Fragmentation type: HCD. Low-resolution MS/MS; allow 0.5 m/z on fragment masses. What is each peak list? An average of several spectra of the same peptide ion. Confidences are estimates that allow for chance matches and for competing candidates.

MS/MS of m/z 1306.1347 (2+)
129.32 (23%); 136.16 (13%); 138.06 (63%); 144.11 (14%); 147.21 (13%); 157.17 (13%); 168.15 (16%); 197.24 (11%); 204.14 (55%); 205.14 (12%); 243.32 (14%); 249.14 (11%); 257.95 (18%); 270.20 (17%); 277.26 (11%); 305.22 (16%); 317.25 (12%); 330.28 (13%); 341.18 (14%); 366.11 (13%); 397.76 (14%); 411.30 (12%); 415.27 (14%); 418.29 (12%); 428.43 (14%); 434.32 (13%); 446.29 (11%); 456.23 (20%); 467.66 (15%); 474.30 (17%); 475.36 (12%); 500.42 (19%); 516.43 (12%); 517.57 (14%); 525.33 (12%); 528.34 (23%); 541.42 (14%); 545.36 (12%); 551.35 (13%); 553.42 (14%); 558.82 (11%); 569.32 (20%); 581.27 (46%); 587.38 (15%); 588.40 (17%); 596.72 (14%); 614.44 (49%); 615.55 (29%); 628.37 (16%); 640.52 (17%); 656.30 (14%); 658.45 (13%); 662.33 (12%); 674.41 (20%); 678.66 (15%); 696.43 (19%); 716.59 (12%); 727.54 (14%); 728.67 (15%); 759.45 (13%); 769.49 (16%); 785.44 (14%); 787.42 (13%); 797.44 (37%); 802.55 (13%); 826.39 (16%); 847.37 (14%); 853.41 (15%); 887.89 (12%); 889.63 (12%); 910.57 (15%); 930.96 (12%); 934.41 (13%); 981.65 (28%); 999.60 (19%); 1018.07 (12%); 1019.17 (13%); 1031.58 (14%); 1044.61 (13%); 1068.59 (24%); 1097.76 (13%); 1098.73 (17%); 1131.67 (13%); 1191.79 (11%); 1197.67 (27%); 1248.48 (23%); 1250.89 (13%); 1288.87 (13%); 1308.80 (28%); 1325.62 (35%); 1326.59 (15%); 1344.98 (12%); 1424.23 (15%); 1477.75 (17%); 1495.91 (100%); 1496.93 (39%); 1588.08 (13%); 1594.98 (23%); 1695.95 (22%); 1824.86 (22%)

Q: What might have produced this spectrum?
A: LESSGIEAETVGIQESALTDFEGTK (confidence 99%)

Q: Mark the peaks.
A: 1495.91 (y(14)), 581.27 (y(5)), 1496.93 (y(14) isotope), 797.44 (y(7)), 1325.62 (y(12)), 981.65 (y(9)), 1197.67 (y(11)), 1068.59 (y(10)), 1594.98 (y(15)), 1824.86 (y(17)), 1695.95 (y(16)), 456.23 (b(5)-H2O), 569.32 (b(6)-H2O), 696.43 (y(6)), 999.60 (b(10)-H2O), 474.30 (b(5)), 305.22 (y(3)), 769.49 (b(8)-H2O), 587.38 (b(6)), 910.57 (y(8)), 1326.59 (y(12) isotope), 243.32 (b(2)), 330.28 (b(3)), 147.21 (y(1)), 434.32 (y(4)), 759.45 (a(8)), 787.42 (b(8)), 716.59 (b(7)), 446.29 (a(5))

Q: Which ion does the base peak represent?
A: m/z 1495.91 is due to y(14), that is, the last 14 residues (GIQESALTDFEGTK), charge 1+.

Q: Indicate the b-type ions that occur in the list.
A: b2, b3, b5, b6, b7 and b8.

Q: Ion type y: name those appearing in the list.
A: y1, y3, y4, y5, y6, y7, y8, y9, y10, y11, y12, y14, y15, y16 and y17.